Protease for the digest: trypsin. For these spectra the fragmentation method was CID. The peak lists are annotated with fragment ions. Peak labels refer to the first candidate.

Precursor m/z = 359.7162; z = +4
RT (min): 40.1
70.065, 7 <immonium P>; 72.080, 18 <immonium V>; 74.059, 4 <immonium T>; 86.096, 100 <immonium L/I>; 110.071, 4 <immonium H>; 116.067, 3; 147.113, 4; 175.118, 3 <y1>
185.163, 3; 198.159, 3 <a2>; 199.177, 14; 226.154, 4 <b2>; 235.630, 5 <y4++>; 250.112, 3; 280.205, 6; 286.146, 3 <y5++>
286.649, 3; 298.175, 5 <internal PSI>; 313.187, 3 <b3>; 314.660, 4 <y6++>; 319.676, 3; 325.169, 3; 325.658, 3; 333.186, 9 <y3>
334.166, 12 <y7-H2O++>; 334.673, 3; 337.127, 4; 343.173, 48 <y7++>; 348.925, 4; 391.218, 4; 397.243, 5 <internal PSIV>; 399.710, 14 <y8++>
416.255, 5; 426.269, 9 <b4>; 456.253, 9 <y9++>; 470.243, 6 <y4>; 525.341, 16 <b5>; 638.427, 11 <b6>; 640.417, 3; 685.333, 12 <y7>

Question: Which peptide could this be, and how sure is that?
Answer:
1. KPSIVLIGGTHTGR - confident, 99%

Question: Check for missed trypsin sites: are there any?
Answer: Missed cleavages: none.

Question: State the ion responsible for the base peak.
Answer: Ion immonium L/I is the peak at m/z 86.096: the immonium ion of leucine or isoleucine.

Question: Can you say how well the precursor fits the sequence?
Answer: The computed m/z is 359.7150; the error is therefore +3.5 ppm.